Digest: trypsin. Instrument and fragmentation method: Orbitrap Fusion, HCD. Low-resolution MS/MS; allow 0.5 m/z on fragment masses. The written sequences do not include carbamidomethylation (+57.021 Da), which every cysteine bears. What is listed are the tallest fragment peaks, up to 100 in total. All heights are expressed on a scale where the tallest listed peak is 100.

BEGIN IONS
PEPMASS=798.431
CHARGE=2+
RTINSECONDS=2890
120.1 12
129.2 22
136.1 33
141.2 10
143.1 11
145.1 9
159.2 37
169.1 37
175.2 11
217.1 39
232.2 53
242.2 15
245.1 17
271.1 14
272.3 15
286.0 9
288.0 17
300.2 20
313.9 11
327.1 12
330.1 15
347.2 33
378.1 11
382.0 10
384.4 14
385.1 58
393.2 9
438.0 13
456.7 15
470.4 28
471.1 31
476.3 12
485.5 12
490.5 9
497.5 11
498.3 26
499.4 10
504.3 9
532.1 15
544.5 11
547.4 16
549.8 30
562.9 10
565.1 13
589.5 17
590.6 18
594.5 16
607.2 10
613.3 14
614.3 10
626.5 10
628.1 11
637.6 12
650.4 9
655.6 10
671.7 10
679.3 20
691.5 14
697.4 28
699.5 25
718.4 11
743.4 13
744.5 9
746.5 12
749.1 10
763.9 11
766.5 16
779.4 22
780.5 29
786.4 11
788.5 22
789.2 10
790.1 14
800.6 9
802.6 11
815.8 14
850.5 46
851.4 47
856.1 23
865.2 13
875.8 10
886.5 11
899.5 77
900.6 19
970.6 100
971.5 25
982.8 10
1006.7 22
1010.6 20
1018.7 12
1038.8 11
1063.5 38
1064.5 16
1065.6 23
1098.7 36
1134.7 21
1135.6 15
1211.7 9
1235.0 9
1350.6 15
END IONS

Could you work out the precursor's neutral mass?
Applying (m/z − 1.00728) × 2 yields 1594.847 Da.

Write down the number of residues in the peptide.
Peptide length = 15 residues.

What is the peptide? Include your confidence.
VVWLKAPTDDAGAPR
Confidence: 0.99

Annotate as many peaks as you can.
m/z 175.2: y(1)
m/z 272.3: y(2)
m/z 471.1: y(5)
m/z 899.5: y(9)
m/z 970.6: y(10)
m/z 1098.7: y(11)
m/z 1211.7: y(12)
m/z 699.5: y(13)^2
m/z 749.1: y(14)^2
m/z 385.1: b(3)
m/z 498.3: b(4)
m/z 626.5: b(5)
m/z 697.4: b(6)
m/z 1010.6: b(9)
m/z 679.3: b(6)-H2O
m/z 470.4: a(4)
m/z 159.2: imm W
m/z 499.4: b(4)+i
m/z 900.6: y(9)+i
m/z 971.5: y(10)+i

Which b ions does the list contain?
b3, b4, b5, b6 and b9.

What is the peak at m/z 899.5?
The peak at m/z 899.5 is y(9): the last 9 residues (PTDDAGAPR), charge 1+.